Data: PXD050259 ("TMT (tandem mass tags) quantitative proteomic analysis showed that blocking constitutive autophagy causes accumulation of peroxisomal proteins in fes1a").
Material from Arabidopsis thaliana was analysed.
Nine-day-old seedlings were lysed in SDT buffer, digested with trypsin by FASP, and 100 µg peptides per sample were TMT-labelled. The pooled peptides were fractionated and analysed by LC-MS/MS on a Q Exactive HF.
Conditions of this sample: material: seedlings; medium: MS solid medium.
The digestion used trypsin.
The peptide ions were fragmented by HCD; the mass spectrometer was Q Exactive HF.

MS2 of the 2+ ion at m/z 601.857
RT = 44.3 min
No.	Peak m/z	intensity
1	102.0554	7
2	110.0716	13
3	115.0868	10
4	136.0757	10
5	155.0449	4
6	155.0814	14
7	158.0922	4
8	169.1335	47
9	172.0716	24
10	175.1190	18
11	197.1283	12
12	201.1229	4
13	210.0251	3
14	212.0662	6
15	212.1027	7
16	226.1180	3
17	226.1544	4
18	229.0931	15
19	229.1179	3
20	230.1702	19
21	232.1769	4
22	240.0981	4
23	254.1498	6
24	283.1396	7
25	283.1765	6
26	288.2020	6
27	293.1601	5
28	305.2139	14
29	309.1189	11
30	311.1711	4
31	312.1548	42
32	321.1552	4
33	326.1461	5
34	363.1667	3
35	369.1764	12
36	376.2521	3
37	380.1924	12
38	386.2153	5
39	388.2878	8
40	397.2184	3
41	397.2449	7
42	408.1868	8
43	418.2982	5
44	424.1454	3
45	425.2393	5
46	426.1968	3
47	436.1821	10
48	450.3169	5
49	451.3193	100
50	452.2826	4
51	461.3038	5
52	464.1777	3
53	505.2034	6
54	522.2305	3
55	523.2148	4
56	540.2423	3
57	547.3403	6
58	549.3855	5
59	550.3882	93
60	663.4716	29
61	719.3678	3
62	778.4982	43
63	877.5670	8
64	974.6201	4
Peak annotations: 155.0449 -> b2-NH3 | 155.0814 -> internal GP | 169.1335 -> internal PV-CO | 172.0716 -> b2 | 197.1283 -> internal PV | 201.1229 -> internal DI-CO | 212.0662 -> b3-NH3 | 212.1027 -> internal GGP | 229.0931 -> b3 | 229.1179 -> internal DI | 254.1498 -> internal GPV | 305.2139 -> cleaved tag | 309.1189 -> b4-NH3 | 311.1711 -> internal GGPV | 312.1548 -> internal PVD | 326.1461 -> b4 | 369.1764 -> internal GPVD | 408.1868 -> b5-NH3 | 425.2393 -> internal PVDI | 451.3193 -> y1 | 522.2305 -> b6-H2O | 523.2148 -> b6-NH3 | 540.2423 -> b6 | 550.3882 -> y2 | 663.4716 -> y3 | 778.4982 -> y4 | 877.5670 -> y5 | 974.6201 -> y6
Matches:
#1 NGGPVDIVK[TMTpro] - 0.99
PTMs: a TMTpro tag on K9 | Theoretical neutral mass: 1201.6991 Da | Explained intensity: 70% | Cleavages seen: 7 of 8 | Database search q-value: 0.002 | Measured neutral mass: 1201.699 Da